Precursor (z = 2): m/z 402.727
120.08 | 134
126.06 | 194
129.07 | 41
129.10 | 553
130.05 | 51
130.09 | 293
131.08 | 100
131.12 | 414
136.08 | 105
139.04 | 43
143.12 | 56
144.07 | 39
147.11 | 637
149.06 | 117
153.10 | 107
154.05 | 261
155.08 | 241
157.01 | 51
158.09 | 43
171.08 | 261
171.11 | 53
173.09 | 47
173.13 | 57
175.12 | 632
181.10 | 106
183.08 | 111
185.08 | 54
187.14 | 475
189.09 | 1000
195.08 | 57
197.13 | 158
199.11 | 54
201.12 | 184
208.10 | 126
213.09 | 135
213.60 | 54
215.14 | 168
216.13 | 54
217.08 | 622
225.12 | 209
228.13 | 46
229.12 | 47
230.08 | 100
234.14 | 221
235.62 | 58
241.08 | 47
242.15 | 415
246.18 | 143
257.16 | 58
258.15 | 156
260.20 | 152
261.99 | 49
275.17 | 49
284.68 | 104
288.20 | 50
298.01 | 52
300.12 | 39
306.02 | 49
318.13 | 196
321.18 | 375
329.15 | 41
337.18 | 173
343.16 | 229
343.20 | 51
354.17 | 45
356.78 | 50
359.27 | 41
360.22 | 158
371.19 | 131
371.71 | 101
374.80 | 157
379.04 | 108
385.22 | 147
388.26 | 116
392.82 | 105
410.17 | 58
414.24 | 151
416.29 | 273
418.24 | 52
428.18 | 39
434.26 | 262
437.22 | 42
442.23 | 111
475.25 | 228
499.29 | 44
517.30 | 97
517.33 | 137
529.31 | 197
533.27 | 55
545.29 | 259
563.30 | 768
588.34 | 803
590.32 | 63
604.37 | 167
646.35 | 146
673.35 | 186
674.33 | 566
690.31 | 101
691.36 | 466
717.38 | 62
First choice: LQELSSK
Probability correct: 0.99
Also possible: -
PTMs: none
Intensity explained: 32%
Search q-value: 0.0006
Source protein: Fatty acid synthase (FASN, P49327)
Residues: 2187-2193
Species: Homo sapiens
Order not fixed by the main ion series: none
What each peak is: 129.10 (y1-H2O) | 130.09 (y1-NH3) | 147.11 (y1) | 216.13 (y2-H2O) | 225.12 (b2-NH3) | 234.14 (y2) | 242.15 (b2) | 321.18 (y3) | 337.18 (y6-H2O++) | 343.20 (a3) | 354.17 (b3-NH3) | 371.19 (b3) | 434.26 (y4) | 545.29 (y5-H2O) | 563.30 (y5) | 673.35 (y6-H2O) | 674.33 (y6-NH3) | 691.36 (y6)

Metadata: In terms of species, the sample is from Homo sapiens. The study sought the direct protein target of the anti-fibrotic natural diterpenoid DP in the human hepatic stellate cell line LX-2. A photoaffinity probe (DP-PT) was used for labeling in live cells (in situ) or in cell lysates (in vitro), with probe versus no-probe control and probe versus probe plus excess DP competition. Sample conditions: strain: LX-2; material: hepatic stellate cell lysate (in vitro labeling); comparison: 10 µM DP-PT probe versus no-probe control. Digestion of the proteins employed trypsin. Recorded with HCD fragmentation (instrument: Q Exactive).